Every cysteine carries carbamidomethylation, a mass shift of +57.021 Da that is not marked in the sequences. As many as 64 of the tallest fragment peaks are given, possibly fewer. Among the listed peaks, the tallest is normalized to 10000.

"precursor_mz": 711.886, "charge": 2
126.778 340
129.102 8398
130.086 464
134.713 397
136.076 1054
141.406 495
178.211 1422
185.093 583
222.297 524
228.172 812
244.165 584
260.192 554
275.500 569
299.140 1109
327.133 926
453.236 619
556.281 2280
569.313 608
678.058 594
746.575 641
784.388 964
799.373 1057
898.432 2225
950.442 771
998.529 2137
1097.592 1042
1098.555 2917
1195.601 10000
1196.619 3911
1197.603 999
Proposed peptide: VKPSIVDDQFFK 90%
Calculated monoisotopic mass: 1421.7555 Da
Explained intensity: 54%
Bond coverage: 5 of 11
Source protein: U3 small nucleolar ribonucleoprotein protein MPP10 (LOC113498109, A0A7E5VZR3)
Position in protein: 160-171
Organism: Trichoplusia ni
Order taken from the database: V1-K2, S4-I5, Q9-K12
Identified fragments: 569.313: y4, 799.373: y6, 898.432: y7, 1098.555: y9, 1195.601: y10, 228.172: b2, 129.102: y1-H2O, 130.086: y1-NH3

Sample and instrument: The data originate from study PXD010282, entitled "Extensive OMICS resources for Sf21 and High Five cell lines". Species in the dataset: Spodoptera frugiperda and Trichoplusia ni. Digest: trypsin. Note that fragments of known charge are reported as if singly charged.